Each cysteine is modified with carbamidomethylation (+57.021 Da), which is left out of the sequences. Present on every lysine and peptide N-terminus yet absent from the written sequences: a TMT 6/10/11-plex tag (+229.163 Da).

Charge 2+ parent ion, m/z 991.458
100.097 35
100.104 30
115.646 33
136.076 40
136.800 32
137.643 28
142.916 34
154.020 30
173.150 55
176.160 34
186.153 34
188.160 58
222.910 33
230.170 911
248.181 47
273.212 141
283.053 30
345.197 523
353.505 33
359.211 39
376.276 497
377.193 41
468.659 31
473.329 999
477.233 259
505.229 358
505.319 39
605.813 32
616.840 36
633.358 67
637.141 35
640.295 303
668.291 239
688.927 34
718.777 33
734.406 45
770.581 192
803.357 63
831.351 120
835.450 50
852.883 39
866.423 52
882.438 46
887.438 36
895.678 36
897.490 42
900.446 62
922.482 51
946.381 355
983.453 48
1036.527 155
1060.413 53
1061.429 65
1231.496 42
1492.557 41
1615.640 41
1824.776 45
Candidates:
* DCYYDNSTTCPK | confident
Monoisotopic mass: 1980.8963 Da | Intensity explained: 74% | Bond coverage: 11 of 11 | Taxon: Mus musculus
Identified fragments:
* 376.276 = y(1)
* 473.329 = y(2)
* 633.358 = y(3)
* 734.406 = y(4)
* 835.450 = y(5)
* 922.482 = y(6)
* 1036.527 = y(7)
* 345.197 = b(1)
* 505.229 = b(2)
* 668.291 = b(3)
* 831.351 = b(4)
* 946.381 = b(5)
* 1492.557 = b(10)-NH3
* 477.233 = a(2)
* 640.295 = a(3)
* 803.357 = a(4)
* 136.076 = imm. Y
* 230.170 = whole tag

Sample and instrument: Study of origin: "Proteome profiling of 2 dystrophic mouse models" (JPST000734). The origin of the sample is Mus musculus. Peptides were generated by digestion with trypsin. Acquired on Q Exactive with HCD.